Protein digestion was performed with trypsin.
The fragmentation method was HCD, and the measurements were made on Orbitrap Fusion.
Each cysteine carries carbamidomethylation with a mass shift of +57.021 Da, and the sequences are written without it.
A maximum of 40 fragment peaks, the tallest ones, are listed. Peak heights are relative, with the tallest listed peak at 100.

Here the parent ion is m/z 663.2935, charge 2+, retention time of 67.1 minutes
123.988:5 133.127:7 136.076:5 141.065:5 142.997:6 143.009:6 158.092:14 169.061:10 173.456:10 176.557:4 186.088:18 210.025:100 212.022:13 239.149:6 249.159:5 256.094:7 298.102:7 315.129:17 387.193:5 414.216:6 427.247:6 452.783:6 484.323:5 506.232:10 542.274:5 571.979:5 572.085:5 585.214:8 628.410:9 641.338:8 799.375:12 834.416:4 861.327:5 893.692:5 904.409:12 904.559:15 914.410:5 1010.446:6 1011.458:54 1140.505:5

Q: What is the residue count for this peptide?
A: A total of 11 residues.

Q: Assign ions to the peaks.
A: 427.25 y3, 542.27 y4, 799.38 y6, 914.41 y7, 1011.46 y8, 506.23 y8^2+, 1140.51 y9, 186.09 b2, 315.13 b3, 133.13 y1-H2O, 169.06 b2-NH3, 298.10 b3-NH3, 158.09 a2, 585.21 internal-PDEQD

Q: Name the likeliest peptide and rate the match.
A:
  NAEPDEQDFEK[+4.0251], probability 99%

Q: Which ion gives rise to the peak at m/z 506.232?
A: m/z: 506.232 | Ion: y8^2+ | Description: the last 8 residues (PDEQDFEK), charge 2+

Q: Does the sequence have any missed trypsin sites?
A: None present.

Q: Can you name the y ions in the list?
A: y3, y4, y6, y7, y8 and y9.